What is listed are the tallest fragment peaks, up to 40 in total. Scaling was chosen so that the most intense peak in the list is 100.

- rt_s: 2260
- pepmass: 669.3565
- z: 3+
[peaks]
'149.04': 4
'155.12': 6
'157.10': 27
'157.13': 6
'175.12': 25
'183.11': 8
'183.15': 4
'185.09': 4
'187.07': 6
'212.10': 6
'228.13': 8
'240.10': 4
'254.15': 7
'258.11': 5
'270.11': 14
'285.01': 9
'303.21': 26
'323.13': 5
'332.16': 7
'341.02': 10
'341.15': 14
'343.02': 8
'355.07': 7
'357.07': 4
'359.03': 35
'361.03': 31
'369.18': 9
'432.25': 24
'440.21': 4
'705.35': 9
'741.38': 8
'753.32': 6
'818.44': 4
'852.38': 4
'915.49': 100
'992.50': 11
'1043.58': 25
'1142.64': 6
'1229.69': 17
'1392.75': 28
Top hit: GVADATVYSVKPLSADEKR
Confidence in the match: 99%
Mods: none | Molecular formula: C87H144N24O30 | Calculated monoisotopic mass: 2005.0480 Da | Intensity explained: 56% | Bonds covered: 11 of 18 | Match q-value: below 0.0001 | Protein's organism: Priestia megaterium
Fragment annotation: 157.10 = b2; 175.12 = y1; 187.07 = int(AD); 228.13 = b3; 258.11 = int(ADA); 303.21 = y2; 432.25 = y3; 705.35 = y6; 818.44 = y7; 915.49 = y8; 1043.58 = y9; 1229.69 = y11; 1392.75 = y12

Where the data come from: The biological source of the sample is Priestia megaterium NBRC 15308 = ATCC 14581. Sample details: strain: NBRC 15308 (ATCC 14581). Digestion: trypsin. Run on Q Exactive.